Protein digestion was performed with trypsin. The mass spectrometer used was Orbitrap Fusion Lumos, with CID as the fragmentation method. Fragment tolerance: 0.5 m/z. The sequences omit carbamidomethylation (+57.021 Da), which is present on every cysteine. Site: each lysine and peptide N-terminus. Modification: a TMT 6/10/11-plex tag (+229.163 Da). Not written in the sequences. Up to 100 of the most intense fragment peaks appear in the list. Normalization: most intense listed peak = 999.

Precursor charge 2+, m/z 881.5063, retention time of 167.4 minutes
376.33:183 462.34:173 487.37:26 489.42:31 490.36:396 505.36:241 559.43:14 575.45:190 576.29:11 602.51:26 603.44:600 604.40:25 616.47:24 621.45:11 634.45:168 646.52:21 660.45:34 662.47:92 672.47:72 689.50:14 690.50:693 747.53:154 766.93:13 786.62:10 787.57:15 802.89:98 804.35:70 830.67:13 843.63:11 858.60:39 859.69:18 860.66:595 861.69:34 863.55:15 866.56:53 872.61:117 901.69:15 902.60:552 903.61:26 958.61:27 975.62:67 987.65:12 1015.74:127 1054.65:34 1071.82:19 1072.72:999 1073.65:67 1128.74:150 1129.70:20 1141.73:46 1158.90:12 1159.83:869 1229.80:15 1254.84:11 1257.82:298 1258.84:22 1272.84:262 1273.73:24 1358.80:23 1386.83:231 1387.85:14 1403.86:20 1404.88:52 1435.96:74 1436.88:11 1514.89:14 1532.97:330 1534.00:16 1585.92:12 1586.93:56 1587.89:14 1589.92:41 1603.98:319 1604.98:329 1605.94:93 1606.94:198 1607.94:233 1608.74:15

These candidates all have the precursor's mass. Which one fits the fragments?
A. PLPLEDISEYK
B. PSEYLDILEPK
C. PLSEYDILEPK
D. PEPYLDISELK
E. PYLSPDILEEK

E

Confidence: 0.99
Ion assignments: 376.33 is y1, 462.34 is a2, 487.37 is y2-H2O, 490.36 is b2, 505.36 is y2, 575.45 is a3, 603.44 is b3, 604.40 is b3 M+1, 616.47 is y3-H2O, 634.45 is y3, 662.47 is a4, 672.47 is b4-H2O, 690.50 is b4, 747.53 is y4, 787.57 is b5, 860.66 is y5, 861.69 is y5 M+1, 872.61 is precursor-H2O^2, 902.60 is b6, 903.61 is b6 M+1, 958.61 is y6-NH3, 975.62 is y6, 1015.74 is b7, 1054.65 is y7-H2O, 1072.72 is y7, 1073.65 is y7 M+1, 1128.74 is b8, 1129.70 is b8 M+1, 1141.73 is y8-H2O, 1159.83 is y8, 1254.84 is y9-H2O, 1257.82 is b9, 1258.84 is b9 M+1, 1272.84 is y9, 1273.73 is y9 M+1, 1358.80 is a10, 1386.83 is b10, 1387.85 is b10 M+1, 1435.96 is y10, 1436.88 is y10 M+1